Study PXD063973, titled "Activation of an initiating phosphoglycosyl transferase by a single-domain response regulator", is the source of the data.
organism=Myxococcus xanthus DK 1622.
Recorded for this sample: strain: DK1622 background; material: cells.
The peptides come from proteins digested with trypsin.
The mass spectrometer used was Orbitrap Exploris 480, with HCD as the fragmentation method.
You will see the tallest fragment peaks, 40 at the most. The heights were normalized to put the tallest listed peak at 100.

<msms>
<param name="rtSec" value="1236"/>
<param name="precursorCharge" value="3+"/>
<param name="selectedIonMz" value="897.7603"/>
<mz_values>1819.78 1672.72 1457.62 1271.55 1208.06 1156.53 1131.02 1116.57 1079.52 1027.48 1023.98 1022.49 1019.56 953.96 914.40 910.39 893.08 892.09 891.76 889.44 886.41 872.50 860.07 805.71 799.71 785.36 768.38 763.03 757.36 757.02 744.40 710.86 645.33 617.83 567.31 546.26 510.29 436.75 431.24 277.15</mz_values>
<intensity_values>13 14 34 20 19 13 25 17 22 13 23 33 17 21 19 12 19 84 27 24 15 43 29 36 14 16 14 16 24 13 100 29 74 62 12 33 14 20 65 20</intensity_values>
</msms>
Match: IYEQNHELEDADTNFKVVDAQGR
P(correct): 0.99
Mods: none | Calculated mass: 2690.2572 Da | Backbone bonds with an ion: 17 of 22 | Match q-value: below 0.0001 | Organism: Myxococcus xanthus | Observed mass: 2690.259 Da
Annotated peaks: y7 744.40, precursor-NH3^3 892.09, y6 645.33, y4 431.24, y11^2 617.83, y8 872.50, y21^3 805.71, b12 1457.62, y18^2 1022.49, y5 546.26, y13^2 710.86, y22^3 860.07, precursor-H2O^3 891.76, b19^2 1131.02, y16^2 889.44, a6 757.36, b17^2 1023.98, y19^2 1079.52, y17^2 953.96, b10 1271.55, b2 277.15, y8^2 436.75, b7 914.40, y21^2 1208.06, y9 1019.56, b6 785.36, a7 886.41, b14 1672.72, y14^2 768.38, y9^2 510.29, b15 1819.78, b9 1156.53, b8 1027.48, y10^2 567.31, b15^2 910.39